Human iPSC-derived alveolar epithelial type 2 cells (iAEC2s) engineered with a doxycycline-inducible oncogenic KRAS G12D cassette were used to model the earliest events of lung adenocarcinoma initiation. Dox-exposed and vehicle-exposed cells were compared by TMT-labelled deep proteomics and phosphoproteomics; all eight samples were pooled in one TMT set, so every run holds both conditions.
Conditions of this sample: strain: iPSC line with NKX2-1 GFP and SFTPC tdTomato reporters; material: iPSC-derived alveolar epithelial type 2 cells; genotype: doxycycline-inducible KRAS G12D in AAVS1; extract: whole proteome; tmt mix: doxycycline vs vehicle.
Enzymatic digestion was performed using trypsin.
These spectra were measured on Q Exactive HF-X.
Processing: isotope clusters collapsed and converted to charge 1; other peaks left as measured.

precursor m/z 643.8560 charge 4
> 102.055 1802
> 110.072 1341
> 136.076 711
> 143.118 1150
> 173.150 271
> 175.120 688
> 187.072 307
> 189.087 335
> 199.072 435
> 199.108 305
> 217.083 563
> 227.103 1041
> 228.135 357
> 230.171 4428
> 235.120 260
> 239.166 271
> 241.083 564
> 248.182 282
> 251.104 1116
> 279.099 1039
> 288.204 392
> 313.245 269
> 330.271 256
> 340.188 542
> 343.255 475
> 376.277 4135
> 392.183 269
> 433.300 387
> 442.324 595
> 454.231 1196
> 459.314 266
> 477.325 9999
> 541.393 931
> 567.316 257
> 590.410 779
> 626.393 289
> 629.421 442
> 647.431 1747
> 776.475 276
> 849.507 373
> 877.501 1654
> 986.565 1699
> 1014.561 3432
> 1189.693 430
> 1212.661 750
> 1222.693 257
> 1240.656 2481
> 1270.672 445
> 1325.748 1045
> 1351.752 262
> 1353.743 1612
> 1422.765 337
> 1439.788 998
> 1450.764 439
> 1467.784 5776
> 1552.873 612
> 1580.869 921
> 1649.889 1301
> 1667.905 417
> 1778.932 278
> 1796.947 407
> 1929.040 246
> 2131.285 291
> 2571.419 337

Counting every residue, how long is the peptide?
Residue count: 18.

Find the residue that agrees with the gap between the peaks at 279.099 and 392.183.
Gap: 113.084 | Match: leucine or isoleucine (L/I) | Residue mass: 113.084

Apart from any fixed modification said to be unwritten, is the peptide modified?
Yes, report a TMT 6/10/11-plex tag on K5 and a TMT 6/10/11-plex tag on K18.

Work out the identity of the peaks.
376.277 is y1 +K(+229.16) | 477.325 is y2 +T | 239.166 is y2++ | 590.410 is y3 +I | 647.431 is y4 +G | 776.475 is y5 +E | 279.099 is b2 +DY | 392.183 is b3 +I | 877.501 is b5 +QK(+229.16) | 1014.561 is b6 +H | 1240.656 is b8 +PE | 1353.743 is b9 +L | 1467.784 is b10 +N | 1580.869 is b11 +I | 1667.905 is b12 +S | 1796.947 is b13 +E | 459.314 is y2-H2O | 629.421 is y4-H2O | 1450.764 is b10-NH3 | 1649.889 is b12-H2O | 1778.932 is b13-H2O | 251.104 is a2 | 849.507 is a5 | 986.565 is a6 | 1212.661 is a8 | 1325.748 is a9 | 1439.788 is a10 | 1552.873 is a11 | 187.072 is EG internal | 189.087 is SE-CO internal | 199.072 is SE-H2O internal | 199.108 is PE-CO internal | 217.083 is SE internal | 227.103 is PE internal | 228.135 is LN internal | 235.120 is HP internal | 340.188 is PEL internal | 454.231 is PELN internal | 567.316 is PELNI internal | 102.055 is imm E | 110.072 is imm H | 136.076 is imm Y | 230.171 is intact tag

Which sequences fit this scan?
DYIQK(+229.16)HPELNISEEGITK(+229.16), firm

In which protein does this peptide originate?
Nucleolar transcription factor 1 (UBTF, P17480), residues 262 to 279.

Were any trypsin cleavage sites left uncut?
Missed cleavage count: 1; located after K5.

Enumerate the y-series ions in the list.
y1, y2, y3, y4 and y5.

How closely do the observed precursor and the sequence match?
The deviation from the calculated m/z of 643.8560 is 0.0 ppm.